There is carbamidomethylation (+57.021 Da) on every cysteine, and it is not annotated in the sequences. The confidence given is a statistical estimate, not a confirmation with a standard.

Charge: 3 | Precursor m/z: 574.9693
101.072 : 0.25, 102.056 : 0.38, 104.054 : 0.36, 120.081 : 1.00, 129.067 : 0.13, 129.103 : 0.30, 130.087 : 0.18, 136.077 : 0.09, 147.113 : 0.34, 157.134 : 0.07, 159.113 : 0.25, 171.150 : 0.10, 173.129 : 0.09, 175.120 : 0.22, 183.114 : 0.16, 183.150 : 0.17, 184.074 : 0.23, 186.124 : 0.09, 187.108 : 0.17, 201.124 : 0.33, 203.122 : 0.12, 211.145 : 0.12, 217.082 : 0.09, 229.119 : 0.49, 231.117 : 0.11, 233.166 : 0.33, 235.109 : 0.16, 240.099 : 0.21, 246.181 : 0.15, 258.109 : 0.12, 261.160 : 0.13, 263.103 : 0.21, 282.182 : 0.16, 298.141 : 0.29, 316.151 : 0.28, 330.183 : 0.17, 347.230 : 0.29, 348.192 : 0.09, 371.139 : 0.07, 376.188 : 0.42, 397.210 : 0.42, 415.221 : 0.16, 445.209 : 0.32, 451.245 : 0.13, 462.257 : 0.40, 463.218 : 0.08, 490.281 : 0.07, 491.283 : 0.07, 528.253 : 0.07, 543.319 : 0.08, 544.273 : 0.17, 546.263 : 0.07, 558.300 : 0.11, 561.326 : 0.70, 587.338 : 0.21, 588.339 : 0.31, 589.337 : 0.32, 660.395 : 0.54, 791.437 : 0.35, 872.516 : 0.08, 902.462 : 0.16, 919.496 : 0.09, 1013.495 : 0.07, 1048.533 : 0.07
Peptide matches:
- IDFISVEQMVVDTVK: secure, 99%
Mods: none; Molecular formula: C77H127N17O25S; Calculated mass: 1721.8910 Da; Mass error: -2.8 ppm; Explained intensity: 71%; Bonds covered: 11 of 14; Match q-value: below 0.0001; Order not shown by the fragments: I1-D2, I4-V6
Peak annotations:
m/z 101.072: imm Q
m/z 102.056: imm E
m/z 104.054: imm M
m/z 120.081: imm F
m/z 129.103: y_1-H2O
m/z 130.087: y_1-NH3
m/z 147.113: y_1
m/z 159.113: internal-SV-CO
m/z 187.108: internal-SV
m/z 201.124: a_2
m/z 203.122: internal-MV-CO
m/z 217.082: internal-DT
m/z 229.119: b_2
m/z 231.117: internal-MV
m/z 233.166: internal-FI-CO
m/z 235.109: internal-DF-CO
m/z 240.099: internal-EQ-H2O
m/z 246.181: y_2
m/z 258.109: internal-EQ
m/z 261.160: internal-FI
m/z 263.103: internal-DF
m/z 298.141: internal-SVE-H2O
m/z 316.151: internal-SVE
m/z 330.183: internal-MVV
m/z 347.230: y_3
m/z 348.192: a_3
m/z 376.188: b_3
m/z 415.221: internal-VVDT
m/z 451.245: y_8-H2O²⁺
m/z 462.257: y_4
m/z 463.218: internal-DFIS
m/z 543.319: y_5-H2O
m/z 561.326: y_5
m/z 660.395: y_6
m/z 791.437: y_7
m/z 902.462: y_8-NH3
m/z 919.496: y_8
m/z 1048.533: y_9

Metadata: The sample is from Neurospora crassa. Recorded for this sample: strain: FGSC 2489; genotype: wild type; medium: Vogel's salts, pre-grown on 2% sucrose; treatment: D-xylose; dose: 2 mM; time: 2 minute. The enzyme used for digestion was trypsin. Data were collected on Q Exactive.